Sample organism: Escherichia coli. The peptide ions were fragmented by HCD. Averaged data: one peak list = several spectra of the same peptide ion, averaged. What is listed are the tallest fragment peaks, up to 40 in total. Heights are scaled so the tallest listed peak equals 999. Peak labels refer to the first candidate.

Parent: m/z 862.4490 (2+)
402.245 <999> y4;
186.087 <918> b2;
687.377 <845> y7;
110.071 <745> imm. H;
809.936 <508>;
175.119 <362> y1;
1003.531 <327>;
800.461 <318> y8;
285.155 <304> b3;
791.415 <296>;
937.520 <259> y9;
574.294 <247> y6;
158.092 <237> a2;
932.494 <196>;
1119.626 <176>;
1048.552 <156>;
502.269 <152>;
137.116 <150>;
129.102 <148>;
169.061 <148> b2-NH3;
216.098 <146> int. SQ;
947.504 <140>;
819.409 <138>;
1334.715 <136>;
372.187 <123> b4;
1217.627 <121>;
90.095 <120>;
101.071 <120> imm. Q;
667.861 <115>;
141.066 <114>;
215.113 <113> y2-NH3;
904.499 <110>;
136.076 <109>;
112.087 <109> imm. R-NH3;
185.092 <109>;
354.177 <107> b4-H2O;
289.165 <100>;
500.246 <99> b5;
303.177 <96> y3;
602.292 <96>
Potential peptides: {"ANVSQVM[+57.0215]HIIGDVAGR": 0.99}
Formula: C72H122N24O23S
Theoretical neutral mass: 1722.8835 Da
Protein's organism: Escherichia coli